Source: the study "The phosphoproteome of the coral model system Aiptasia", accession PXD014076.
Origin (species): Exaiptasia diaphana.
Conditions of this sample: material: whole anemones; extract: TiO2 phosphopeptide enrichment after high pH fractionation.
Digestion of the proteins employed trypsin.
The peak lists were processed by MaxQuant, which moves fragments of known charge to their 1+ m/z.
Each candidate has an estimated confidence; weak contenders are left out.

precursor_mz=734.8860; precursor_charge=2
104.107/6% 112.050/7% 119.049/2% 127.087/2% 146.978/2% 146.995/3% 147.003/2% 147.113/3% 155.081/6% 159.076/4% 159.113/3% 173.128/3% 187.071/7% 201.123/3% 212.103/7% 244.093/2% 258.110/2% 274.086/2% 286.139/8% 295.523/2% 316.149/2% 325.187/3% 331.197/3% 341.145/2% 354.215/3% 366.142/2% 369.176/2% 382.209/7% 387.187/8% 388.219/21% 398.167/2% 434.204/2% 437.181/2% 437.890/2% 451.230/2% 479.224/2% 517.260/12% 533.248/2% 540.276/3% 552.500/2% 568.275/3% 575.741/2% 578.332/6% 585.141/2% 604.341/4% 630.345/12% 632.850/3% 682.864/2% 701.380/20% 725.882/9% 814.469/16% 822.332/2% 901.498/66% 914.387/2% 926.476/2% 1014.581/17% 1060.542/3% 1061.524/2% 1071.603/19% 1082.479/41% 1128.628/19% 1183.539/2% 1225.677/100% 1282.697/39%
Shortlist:
  DAGPGGLSLAIEGPSK: confident
Mods: none | Molecular formula: C63H105N17O23 | Calculated monoisotopic mass: 1467.7569 Da | Precursor error: +0.4 ppm | Bonds covered: 13 of 15 | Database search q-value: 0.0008 | Protein match: Calponin-homology (CH) domain-containing protein (A0A913WYH0) | Protein positions: 1955-1970 | Precursor neutral mass: 1467.757 Da | Order taken from the database: D1-A2, P14-S15
Interpreted peaks:
147.113 y1
331.197 y3
388.219 y4
517.260 y5
630.345 y6
701.380 y7
814.469 y8
901.498 y9
1014.581 y10
1071.603 y11
1128.628 y12
1225.677 y13
1282.697 y14
187.071 b2
244.093 b3
341.145 b4
398.167 b5
568.275 b7
604.341 y13-18(2+)
632.850 y14-18(2+)
437.181 b6-18
159.076 a2
540.276 a7
725.882 prec-18(2+)
127.087 int. GP-28
155.081 int. GP
173.128 int. LS-28
201.123 int. LS
212.103 int. GPG
325.187 int. PGGL